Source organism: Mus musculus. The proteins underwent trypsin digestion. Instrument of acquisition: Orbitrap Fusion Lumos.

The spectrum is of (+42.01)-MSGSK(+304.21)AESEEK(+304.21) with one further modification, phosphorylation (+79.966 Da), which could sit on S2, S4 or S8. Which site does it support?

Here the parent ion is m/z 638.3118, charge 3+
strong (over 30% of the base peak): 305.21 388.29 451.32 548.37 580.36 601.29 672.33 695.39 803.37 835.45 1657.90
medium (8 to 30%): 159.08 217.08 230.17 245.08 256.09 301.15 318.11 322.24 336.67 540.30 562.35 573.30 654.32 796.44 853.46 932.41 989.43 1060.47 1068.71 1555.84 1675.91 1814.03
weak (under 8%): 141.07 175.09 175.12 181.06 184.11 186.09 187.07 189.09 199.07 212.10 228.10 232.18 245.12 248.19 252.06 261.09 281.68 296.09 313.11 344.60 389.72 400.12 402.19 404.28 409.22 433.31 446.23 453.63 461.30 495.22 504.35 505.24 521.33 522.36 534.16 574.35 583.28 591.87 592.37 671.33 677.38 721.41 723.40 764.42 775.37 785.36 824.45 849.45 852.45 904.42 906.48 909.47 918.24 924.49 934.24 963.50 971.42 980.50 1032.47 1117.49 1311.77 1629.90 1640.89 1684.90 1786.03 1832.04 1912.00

S4, not S2, is consistent with b2 at 261.09 and b3 at 318.11. The site that agrees with y4 at 796.44 and b7 at 1117.49 is S4 and not S8. S4 carries the modification: (+42.01)-MSGS(+79.97)K(+304.21)AESEEK(+304.21).

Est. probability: 95%
Explained peaks: {"y1": 451.32, "y2": 580.36, "y4": 796.44, "b2": 261.09, "b3": 318.11, "b7": 1117.49, "y1-H2O": 433.31, "y2-H2O": 562.35, "y2-H2O(2+)": 281.68, "y4-H2O(2+)": 389.72, "b6-NH3": 971.42, "whole tag": 305.21}